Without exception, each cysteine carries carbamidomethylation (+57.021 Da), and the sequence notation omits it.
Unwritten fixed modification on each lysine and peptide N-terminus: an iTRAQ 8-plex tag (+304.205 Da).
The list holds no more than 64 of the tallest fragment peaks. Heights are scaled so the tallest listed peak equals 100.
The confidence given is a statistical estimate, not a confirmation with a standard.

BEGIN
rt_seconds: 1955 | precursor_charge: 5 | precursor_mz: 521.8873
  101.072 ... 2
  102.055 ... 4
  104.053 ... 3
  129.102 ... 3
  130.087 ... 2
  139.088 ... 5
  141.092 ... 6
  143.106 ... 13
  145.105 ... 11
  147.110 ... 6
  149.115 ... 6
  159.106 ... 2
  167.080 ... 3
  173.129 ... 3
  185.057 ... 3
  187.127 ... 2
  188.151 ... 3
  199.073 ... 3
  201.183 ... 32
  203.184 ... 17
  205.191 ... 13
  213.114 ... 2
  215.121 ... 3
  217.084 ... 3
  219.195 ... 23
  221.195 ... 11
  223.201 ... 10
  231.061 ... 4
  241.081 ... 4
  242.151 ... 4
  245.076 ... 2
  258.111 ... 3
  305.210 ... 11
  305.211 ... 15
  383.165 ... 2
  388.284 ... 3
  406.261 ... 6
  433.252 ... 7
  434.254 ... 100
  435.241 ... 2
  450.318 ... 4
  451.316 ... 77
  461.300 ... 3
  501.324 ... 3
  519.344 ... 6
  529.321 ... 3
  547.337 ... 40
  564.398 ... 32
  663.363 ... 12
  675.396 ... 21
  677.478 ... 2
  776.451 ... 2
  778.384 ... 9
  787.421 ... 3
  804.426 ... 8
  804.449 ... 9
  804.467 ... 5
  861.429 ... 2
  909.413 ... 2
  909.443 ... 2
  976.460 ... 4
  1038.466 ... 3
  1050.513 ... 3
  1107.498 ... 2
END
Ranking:
* ELQEMDKDDESLIK, probability 99%
Modifications: only the fixed ones
Elemental formula: C91[13C]21H189N26[15N]3O38S
Monoisotopic mass: 2604.4085 Da
Precursor mass error: -3.2 ppm
Bonds covered: 8 of 13
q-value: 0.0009
Organism: Felis catus
Observed mass: 2604.400 Da
Ions assigned: 101.072 Imm-Q; 102.055 Imm-E; 104.053 Imm-M; 231.061 DD internal; 242.151 LQ internal; 245.076 DE internal; 305.211 tag ion; 406.261 a1; 434.254 b1; 435.241 y13⁵⁺; 451.316 y1; 519.344 a2; 529.321 b2-H2O; 547.337 b2; 564.398 y2; 663.363 DKD internal; 675.396 b3; 677.478 y3; 778.384 DKDD internal; 787.421 b4-NH3; 804.449 b4; 1050.513 b6

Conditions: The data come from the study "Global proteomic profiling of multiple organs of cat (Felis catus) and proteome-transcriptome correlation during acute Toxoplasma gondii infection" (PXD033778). The specimen is from Felis catus. Sample conditions: time: 7 days post-infection. The proteins had been digested by trypsin. Run on TripleTOF 5600.